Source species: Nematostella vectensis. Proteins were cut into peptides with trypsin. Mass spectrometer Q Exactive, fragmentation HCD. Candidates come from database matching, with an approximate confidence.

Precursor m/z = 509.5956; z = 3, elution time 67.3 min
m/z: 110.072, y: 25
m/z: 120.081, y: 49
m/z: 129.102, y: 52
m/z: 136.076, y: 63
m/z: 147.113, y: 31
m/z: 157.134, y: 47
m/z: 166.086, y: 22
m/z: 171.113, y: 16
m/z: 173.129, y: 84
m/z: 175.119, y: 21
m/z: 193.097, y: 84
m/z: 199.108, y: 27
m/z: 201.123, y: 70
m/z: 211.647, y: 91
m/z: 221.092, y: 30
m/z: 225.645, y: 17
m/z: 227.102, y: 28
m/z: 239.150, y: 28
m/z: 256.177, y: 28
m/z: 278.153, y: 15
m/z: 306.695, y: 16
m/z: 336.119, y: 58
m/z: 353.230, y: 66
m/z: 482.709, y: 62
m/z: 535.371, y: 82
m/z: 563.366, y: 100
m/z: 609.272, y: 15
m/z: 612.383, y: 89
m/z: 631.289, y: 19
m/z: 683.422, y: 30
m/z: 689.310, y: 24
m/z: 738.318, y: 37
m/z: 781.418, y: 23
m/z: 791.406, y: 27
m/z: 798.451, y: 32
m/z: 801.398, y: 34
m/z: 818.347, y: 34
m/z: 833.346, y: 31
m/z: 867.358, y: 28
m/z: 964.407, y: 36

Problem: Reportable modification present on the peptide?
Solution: No modification to report.

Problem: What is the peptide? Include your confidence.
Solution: VRPPLPEEAEMMK (confidence 99%)

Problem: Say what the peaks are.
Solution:
147.113 y1
278.153 y2
609.272 y5
738.318 y6
867.358 y7
964.407 y8
482.709 y8++
256.177 b2
353.230 b3
225.645 b4++
563.366 b5
129.102 y1-H2O
239.150 b2-NH3
120.081 b2-NH3++
535.371 a5

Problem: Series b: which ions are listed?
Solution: b2, b3, b4 and b5.

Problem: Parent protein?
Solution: NAD(P) transhydrogenase, mitochondrial (NEMVEDRAFT_v1g211039, A7SEI9), residues 65 to 77; number of other genes with the same peptide: 1.

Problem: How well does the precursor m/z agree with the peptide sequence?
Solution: The calculated value is m/z 509.5950, and the resulting error is +1.1 ppm.